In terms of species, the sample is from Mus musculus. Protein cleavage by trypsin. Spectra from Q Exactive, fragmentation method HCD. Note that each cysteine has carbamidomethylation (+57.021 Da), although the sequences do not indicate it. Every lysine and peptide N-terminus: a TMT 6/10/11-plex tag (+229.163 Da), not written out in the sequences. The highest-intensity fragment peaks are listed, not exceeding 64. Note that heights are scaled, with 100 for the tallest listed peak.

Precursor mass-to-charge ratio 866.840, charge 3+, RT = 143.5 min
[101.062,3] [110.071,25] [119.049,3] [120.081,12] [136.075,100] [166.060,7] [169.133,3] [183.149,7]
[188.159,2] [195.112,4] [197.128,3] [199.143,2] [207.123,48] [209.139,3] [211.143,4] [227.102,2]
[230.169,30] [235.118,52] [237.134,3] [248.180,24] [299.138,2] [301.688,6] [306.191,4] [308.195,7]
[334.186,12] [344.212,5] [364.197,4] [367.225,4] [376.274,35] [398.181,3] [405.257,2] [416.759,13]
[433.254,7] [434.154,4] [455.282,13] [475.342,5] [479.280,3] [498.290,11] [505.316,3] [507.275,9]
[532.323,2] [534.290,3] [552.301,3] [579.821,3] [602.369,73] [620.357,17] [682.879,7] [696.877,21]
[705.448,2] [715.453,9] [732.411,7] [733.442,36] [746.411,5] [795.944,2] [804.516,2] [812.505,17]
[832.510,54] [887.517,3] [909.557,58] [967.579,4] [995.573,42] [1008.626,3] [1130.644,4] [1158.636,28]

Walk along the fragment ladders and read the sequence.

Precursor m/z = 866.840, charge = 3+, neutral mass = 2597.498 Da.

We read the y series from the C-terminus, starting from water plus a proton (19.018):
y1 376.274: +357.256 = K(+229.16)
y2 505.316: +129.042 = E
y3 602.369: +97.053 = P
y4 715.453: +113.084 = L/I
y5 812.505: +97.052 = P
y6 909.557: +97.052 = P
y7 1008.626: +99.069 = V
Last y ion to whole peptide (MH+): 1589.88 = a gap, not read here

The b-ion series, read from the N-terminus, with a start of 1.007 (one proton):
b1 344.212: +343.205 = N with the terminal +229.16
b2 507.275: +163.063 = Y
b3 620.357: +113.082 = L/I
b4 733.442: +113.085 = L/I
b5 832.510: +99.068 = V
b6 995.573: +163.063 = Y
b7 1158.636: +163.063 = Y

b 1158.636 plus y 1008.626 differs from the neutral mass plus two protons by 432.25 = a gap, not read here

Reading, N- to C-terminus: NYLLVYY[432.25 Da]VPPLPEK (unresolved stretches are given as masses). L is written for L/I.

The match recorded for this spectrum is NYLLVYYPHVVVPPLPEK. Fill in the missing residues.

PHVV accounts for the 432.25 gap (calc. 432.249).
Whole peptide: calculated 2597.503 Da, measured 2597.498.

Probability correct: 99%
Marked peaks: 376.274 y1; 505.316 y2; 602.369 y3; 301.688 y3(2+); 715.453 y4; 812.505 y5; 909.557 y6; 455.282 y6(2+); 1008.626 y7; 344.212 b1; 507.275 b2; 620.357 b3; 733.442 b4; 832.510 b5; 995.573 b6; 1158.636 b7; 696.877 b9(2+); 746.411 b10(2+); 795.944 b11(2+); 479.280 a2; 705.448 a4; 804.516 a5; 967.579 a6; 1130.644 a7; 169.133 internal VP-CO; 183.149 internal PL-CO; 195.112 internal PP; 197.128 internal VP; 199.143 internal VV; 207.123 internal PH-CO; 209.139 internal HV-CO; 211.143 internal PL; 227.102 internal PE; 235.118 internal PH; 237.134 internal HV; 308.195 internal PPL; 334.186 internal PHV; 398.181 internal YPH; 433.254 internal PHVV; 532.323 internal PHVVV; 534.290 internal PPLPE; 110.071 immonium H; 136.075 immonium Y; 230.169 whole tag